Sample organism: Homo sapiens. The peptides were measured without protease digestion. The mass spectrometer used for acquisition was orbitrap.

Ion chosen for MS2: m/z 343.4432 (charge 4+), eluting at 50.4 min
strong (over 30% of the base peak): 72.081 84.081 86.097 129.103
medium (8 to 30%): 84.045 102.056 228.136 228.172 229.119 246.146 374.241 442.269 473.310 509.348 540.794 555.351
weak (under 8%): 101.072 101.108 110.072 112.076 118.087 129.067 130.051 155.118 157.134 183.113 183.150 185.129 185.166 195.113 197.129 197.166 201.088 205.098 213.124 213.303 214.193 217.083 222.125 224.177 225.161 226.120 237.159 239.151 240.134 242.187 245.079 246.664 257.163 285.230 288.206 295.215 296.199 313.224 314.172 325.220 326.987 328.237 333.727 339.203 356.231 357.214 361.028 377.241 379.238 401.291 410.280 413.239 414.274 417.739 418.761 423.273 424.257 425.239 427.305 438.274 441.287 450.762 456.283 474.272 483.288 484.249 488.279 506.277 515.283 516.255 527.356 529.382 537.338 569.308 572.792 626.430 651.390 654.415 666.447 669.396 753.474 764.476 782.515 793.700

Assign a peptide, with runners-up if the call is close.
ILDEM[+15.9949]SHKLRL
Est. probability: 0.99

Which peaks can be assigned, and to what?
84.045 (Imm-E-H2O) | 84.081 (Imm-K-NH3) | 86.097 (Imm-L/I) | 101.108 (Imm-K) | 102.056 (Imm-E) | 110.072 (Imm-H) | 288.206 (y2) | 333.727 (y5²⁺) | 377.241 (y6²⁺) | 401.291 (y3) | 418.761 (y7-CH4SO²⁺) | 450.762 (y7²⁺) | 506.277 (y8-H2O²⁺) | 515.283 (y8²⁺) | 529.382 (y4) | 540.794 (y9-CH4SO²⁺) | 572.792 (y9²⁺) | 666.447 (y5) | 753.474 (y6)
Looks chimeric with: KLAEIVKQV [z=3] - 118.087 (y1) | 242.187 (b2) | 246.146 (y2) | 313.224 (b3) | 374.241 (y3) | 442.269 (b4) | 473.310 (y4) | 555.351 (b5) | 782.515 (b7)